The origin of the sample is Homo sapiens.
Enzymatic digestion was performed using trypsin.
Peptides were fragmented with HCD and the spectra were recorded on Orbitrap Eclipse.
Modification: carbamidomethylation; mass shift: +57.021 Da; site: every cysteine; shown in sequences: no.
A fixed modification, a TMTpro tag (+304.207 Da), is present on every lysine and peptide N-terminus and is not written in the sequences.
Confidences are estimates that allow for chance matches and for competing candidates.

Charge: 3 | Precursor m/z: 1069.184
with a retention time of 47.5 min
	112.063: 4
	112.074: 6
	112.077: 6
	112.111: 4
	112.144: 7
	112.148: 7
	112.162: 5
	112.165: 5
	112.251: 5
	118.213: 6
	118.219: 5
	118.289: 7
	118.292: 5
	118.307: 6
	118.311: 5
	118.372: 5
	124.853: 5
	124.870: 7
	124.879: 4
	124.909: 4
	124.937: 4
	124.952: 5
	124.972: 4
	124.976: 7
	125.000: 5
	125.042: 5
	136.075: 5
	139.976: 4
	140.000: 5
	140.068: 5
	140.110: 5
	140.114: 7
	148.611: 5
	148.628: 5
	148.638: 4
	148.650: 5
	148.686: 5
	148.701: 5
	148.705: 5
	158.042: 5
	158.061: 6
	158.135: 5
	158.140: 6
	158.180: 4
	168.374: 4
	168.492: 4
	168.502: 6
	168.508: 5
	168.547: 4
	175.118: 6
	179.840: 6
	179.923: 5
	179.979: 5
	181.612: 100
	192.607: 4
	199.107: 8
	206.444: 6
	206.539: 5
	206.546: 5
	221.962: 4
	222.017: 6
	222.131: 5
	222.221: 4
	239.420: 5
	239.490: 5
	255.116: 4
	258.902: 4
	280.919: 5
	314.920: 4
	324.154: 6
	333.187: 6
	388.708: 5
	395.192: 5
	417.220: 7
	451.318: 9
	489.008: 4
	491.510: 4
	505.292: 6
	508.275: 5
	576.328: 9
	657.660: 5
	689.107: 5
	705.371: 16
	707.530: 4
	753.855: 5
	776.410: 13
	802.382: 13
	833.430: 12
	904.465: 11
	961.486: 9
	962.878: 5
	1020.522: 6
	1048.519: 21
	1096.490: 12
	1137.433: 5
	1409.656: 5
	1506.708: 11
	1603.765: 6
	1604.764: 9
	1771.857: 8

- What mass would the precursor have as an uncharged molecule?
  3204.530 Da, found by subtracting 1.00728 from the m/z and multiplying the difference by 3.

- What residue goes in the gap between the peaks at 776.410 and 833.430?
  Observed difference: 57.020. Matching residue: glycine (G). Residue mass: 57.021.

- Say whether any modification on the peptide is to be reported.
  None.

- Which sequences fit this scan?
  {"AEAEAGAGSPTSTPAPPEALSSEMSELSAR": "high"}

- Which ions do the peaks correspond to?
  175.12: y1; 324.15: internal PPE; 333.19: y3; 395.19: internal APPE; 505.29: b2; 508.28: internal PPEAL; 576.33: b3; 705.37: b4; 753.86: y14++; 776.41: b5; 802.38: y15++; 833.43: b6; 904.47: b7; 961.49: b8; 1020.52: a9; 1048.52: b9; 1096.49: y10; 1409.66: y13; 1506.71: y14; 1603.77: y15; 1604.76: y15 isotope; 1771.86: y17

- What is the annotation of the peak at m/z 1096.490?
  Peak m/z 1096.490 -> y10: the last 10 residues (SSEMSELSAR), charge 1+.

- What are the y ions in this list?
  y1, y3, y10, y13, y14, y15 and y17.